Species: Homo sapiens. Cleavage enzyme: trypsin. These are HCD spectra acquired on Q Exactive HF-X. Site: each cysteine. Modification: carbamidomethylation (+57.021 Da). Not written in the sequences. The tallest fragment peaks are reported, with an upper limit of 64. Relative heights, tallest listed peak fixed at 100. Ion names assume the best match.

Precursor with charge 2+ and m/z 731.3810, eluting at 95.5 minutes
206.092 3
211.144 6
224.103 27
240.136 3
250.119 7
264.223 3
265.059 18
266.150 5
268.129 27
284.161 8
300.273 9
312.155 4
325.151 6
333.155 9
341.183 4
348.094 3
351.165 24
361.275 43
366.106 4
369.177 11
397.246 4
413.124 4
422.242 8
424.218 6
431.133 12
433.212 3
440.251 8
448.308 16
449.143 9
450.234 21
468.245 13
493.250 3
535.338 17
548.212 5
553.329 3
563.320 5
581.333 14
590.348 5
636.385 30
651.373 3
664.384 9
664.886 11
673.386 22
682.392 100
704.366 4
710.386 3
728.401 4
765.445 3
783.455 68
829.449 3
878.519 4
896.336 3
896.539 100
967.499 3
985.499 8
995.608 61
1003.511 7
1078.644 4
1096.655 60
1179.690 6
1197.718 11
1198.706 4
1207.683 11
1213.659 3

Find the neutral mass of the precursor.
1460.747 Da, obtained as 2 × (m/z − 1.00728).

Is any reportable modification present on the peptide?
Yes, specifically phosphorylation on S1 and a SILAC label on K13.

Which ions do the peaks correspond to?
mz,ion
211.14,internal-PI
264.22,y2+
265.06,b2+
268.13,b3-H3PO4+
348.09,b3-H2O+
361.28,y3+
366.11,b3+
369.18,b4-H3PO4+
448.31,y4+
449.14,b4-H2O+
468.25,b5-H3PO4+
535.34,y5+
548.21,b5-H2O+
581.33,b6-H3PO4+
590.35,y11-H2O++
636.39,y6+
682.39,precursor-H3PO4++
728.40,b7-H3PO4+
765.45,y7-H2O+
783.46,y7+
829.45,b8-H3PO4+
896.54,y8+
995.61,y9+
1003.51,b10-H3PO4+
1078.64,y10-H2O+
1096.66,y10+
1179.69,y11-H2O+

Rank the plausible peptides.
S(+79.97)PTTVLFTSSPIK(+4.03) (prob. 0.99)